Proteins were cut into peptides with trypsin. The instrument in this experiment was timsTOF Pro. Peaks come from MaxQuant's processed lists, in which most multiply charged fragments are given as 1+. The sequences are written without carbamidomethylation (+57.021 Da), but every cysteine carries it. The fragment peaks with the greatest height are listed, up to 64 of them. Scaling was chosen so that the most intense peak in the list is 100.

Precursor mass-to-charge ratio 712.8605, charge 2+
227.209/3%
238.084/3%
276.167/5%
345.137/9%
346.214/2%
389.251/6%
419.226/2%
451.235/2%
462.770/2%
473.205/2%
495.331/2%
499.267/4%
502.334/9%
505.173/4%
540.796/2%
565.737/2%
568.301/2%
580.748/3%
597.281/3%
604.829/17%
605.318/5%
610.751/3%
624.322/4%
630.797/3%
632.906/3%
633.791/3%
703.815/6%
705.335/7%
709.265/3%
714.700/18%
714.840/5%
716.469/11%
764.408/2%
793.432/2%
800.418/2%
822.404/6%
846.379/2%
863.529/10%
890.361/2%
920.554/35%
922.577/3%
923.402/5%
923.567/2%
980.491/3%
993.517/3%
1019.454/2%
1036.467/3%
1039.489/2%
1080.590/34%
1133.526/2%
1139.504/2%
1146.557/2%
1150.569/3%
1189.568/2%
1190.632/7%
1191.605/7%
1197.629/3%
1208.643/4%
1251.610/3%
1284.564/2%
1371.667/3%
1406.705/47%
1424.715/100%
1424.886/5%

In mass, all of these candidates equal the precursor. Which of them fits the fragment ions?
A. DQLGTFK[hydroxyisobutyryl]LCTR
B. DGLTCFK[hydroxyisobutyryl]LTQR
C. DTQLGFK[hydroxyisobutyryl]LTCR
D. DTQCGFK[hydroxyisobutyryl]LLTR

D fits best. b and y ions matched to peaks: 1 for A, 0 for B, 5 for C and 15 for D.

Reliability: 0.90
Peak identities: [(276.167, "y2"), (389.251, "y3"), (502.334, "y4"), (716.469, "y5"), (863.529, "y6"), (920.554, "y7"), (1080.590, "y8"), (540.796, "y8^2"), (1208.643, "y9"), (604.829, "y9^2"), (345.137, "b3"), (505.173, "b4"), (709.265, "b6"), (923.402, "b7"), (1036.467, "b8"), (1190.632, "y9-H2O"), (1191.605, "y9-NH3"), (1019.454, "b8-NH3"), (1424.715, "precursor"), (419.226, "GFK[hydroxyisobutyryl] internal")]